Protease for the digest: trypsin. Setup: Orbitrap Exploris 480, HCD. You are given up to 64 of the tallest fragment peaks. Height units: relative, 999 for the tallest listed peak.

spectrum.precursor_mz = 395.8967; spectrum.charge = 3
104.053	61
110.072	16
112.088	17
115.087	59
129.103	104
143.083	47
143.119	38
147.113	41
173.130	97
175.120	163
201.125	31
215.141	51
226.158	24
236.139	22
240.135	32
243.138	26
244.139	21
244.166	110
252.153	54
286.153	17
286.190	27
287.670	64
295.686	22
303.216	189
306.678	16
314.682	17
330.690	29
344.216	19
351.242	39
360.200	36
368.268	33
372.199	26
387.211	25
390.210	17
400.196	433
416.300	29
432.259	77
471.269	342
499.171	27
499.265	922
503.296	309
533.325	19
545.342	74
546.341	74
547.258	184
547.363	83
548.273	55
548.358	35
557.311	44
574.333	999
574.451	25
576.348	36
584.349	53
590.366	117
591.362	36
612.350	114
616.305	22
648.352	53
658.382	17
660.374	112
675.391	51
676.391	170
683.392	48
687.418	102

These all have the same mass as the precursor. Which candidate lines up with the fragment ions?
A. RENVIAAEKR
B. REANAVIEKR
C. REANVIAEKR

Candidate A: RENVIAAEKR. Ion matches (b and y): 15 for A, 5 for B and 7 for C.

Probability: 99%
Fragment matches:
y5+: 574.333
b4+: 499.265
b3+: 400.196
a4+: 471.269
y4+: 503.296
y2+: 303.216
y1+: 175.120
b5+: 612.350
y6+: 687.418
y3+: 432.259
y5++: 287.670
int(AA-CO): 115.087
y4++: 252.153
b6+: 683.392
int(AA): 143.083
y5-NH3+: 557.311
y2-NH3+: 286.190
a3+: 372.199
y6++: 344.216
imm(R-NH3): 112.088
b2+: 286.153
b5++: 306.678